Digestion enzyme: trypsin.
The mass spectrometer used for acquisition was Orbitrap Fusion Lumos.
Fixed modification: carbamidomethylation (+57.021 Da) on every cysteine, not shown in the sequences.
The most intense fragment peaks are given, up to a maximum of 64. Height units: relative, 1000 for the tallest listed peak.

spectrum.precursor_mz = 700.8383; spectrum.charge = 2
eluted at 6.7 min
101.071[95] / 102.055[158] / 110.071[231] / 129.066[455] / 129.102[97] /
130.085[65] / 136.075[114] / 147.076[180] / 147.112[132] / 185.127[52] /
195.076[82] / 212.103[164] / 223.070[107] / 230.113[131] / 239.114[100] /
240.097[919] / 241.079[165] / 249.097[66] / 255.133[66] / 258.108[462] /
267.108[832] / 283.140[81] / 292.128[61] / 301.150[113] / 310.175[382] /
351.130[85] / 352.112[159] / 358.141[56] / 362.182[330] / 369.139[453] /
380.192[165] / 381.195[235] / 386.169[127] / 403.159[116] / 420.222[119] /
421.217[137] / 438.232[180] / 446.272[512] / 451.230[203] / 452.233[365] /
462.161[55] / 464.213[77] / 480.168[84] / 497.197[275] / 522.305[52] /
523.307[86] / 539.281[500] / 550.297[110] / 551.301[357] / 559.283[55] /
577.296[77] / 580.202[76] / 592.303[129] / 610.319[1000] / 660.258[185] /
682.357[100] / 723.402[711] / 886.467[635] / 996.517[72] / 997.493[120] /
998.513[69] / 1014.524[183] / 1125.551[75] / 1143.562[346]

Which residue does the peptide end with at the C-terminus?
K, that is, lysine.

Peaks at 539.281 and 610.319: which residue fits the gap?
Gap: 71.038 | Match: alanine (A) | Residue mass: 71.037

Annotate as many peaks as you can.
immonium Q 101.071, a1 102.055, y1-H2O 129.102, y1-NH3 130.085, immonium Y 136.075, y1 147.112, internal-IA 185.127, a2 230.113, b2-H2O 240.097, b2-NH3 241.079, b2 258.108, internal-ATQ-H2O 283.140, internal-QY 292.128, internal-ATQ 301.150, y2 310.175, b3-H2O 369.139, internal-QEQ 386.169, y3-H2O 420.222, y3 438.232, internal-ATQY 464.213, b4-H2O 497.197, y4 539.281, y5-H2O 592.303, y5 610.319, b5-H2O 660.258, y6 723.402, y7 886.467, y8-H2O 996.517, y8-NH3 997.493, y8 1014.524, y9-H2O 1125.551, y9 1143.562

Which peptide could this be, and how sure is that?
1) EQEQYIATQYK	99%

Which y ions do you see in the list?
y1, y2, y3, y4, y5, y6, y7, y8 and y9.

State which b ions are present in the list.
b2.